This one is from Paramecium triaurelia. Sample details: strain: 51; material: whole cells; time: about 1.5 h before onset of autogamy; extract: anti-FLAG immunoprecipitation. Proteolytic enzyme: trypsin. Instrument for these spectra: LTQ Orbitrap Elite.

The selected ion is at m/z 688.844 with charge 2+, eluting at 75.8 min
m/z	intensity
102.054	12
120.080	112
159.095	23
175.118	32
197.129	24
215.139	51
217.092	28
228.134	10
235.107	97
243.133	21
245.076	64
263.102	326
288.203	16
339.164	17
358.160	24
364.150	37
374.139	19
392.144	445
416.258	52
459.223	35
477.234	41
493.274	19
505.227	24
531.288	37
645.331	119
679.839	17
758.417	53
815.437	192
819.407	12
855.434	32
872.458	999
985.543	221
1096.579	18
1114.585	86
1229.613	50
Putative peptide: FDEIGGLNDQLR
Est. probability: 0.99
Other possibilities: n/a
Modified residues: none; Calculated monoisotopic mass: 1375.6732 Da; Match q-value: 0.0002; Measured neutral mass: 1375.673 Da; Residues whose order the peaks leave open: none
Assignments:
imm. E 102.05
imm. F 120.08
y1 175.12
internal EI-CO 215.14
internal LN 228.13
a2 235.11
internal EI 243.13
internal DE 245.08
b2 263.10
y2 288.20
internal DEI 358.16
a3 364.15
b3 392.14
y3 416.26
a4 477.23
y9++ 493.27
b4 505.23
y4 531.29
y5 645.33
parent-H2O++ 679.84
y6 758.42
y7 815.44
y8-NH3 855.43
y8 872.46
y9 985.54
y10-H2O 1096.58
y10 1114.59
y11 1229.61